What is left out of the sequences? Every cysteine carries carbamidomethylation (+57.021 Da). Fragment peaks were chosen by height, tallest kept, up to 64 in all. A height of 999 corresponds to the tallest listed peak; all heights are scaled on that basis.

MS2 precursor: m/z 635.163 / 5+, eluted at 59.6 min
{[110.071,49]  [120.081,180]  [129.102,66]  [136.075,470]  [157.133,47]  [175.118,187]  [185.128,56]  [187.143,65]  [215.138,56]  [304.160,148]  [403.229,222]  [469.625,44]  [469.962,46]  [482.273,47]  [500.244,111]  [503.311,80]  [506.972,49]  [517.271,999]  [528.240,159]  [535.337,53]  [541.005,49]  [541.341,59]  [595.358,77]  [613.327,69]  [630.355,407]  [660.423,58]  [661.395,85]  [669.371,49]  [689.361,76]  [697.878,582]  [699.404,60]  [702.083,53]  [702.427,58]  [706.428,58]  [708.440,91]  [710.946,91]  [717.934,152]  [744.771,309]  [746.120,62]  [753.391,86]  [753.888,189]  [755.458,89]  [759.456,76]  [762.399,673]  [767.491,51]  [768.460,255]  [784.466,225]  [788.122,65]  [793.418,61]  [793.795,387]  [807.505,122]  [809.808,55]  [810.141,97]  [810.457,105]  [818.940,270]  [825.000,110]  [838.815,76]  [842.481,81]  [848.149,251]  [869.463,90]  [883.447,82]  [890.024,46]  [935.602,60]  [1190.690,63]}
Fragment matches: 517.271 (y4), 762.399 (y12++), 697.878 (y11++), 136.075 (immonium Y), 630.355 (y5), 793.795 (b20+++), 744.771 (b19+++), 818.940 (y13++), 768.460 (b13++), 848.149 (b21+++), 403.229 (y3), 753.888 (y12-NH3++), 175.118 (y1), 120.081 (immonium F), 717.934 (b12++), 304.160 (y2), 807.505 (b7), 500.244 (y4-NH3), 825.000 (b14++), 708.440 (b6), 869.463 (y14++), 753.391 (y12-H2O++), 661.395 (b11++), 595.358 (b5), 759.456 (b13-H2O++), 689.361 (y11-NH3++), 613.327 (y5-NH3), 187.143 (int(LT-CO)), 793.418 (y6), 935.602 (b8), 215.138 (int(LT)), 702.083 (b18+++), 669.371 (y10++), 482.273 (b4)
Suggested sequence: DPIRILVKKEELTLEGIRQFYINVER, probability 99%
Modifications: none
Bonds covered: 19 of 25
Protein match: Eukaryotic initiation factor 4A-I (EIF4A1, P60842)
Residues: 230-255
Neutral mass: 3170.779 Da
Residues whose order the peaks leave open: D1-R4, K9-E11, I17-R18

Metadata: This one is from Homo sapiens. The enzyme used for digestion was trypsin. Dissociation method: HCD.